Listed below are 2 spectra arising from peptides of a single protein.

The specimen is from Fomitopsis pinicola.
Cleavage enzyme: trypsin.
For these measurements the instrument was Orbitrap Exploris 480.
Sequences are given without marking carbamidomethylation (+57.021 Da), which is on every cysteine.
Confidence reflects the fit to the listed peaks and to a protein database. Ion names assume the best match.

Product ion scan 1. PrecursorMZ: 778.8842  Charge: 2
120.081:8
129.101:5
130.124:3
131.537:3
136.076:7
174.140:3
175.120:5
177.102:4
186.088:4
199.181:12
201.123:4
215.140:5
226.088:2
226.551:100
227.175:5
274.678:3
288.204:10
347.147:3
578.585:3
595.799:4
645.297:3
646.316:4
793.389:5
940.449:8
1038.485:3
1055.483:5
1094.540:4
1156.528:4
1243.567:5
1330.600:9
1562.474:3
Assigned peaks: 175.120 y1 +R | 288.204 y2 +L | 646.316 y5 +DQD | 793.389 y6 +F | 940.449 y7 +F | 1055.483 y8 +D | 1156.528 y9 +T | 1243.567 y10 +S | 1330.600 y11 +S | 227.175 b2 +LL | 199.181 a2 | 120.081 imm F
Proposed peptide: LLSSTDFFDQDLR
Confidence: 0.99

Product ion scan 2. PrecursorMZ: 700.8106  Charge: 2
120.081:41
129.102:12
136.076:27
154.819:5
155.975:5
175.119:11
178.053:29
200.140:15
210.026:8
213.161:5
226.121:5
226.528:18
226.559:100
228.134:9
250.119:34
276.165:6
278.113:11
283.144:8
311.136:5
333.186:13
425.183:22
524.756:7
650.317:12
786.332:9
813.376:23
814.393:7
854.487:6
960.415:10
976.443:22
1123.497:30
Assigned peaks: 175.119 y1 +R | 333.186 y3 +TG | 650.317 y6 +TTD | 813.376 y7 +Y | 976.443 y8 +Y | 1123.497 y9 +F | 278.113 b2 +NY | 425.183 b3 +F | 250.119 a2 | 120.081 imm F | 136.076 imm Y
Proposed peptide: NYFYYTTDTGR
Confidence: 0.99

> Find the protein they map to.
Vacuolar protein sorting/targeting protein 10 (FOMPIDRAFT_101305, S8F7V6, Fomitopsis schrenkii).

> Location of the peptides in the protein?
LLSSTDFFDQDLR (224-236), NYFYYTTDTGR (771-781).

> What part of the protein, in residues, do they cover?
Coverage 2% (24/1460 residues).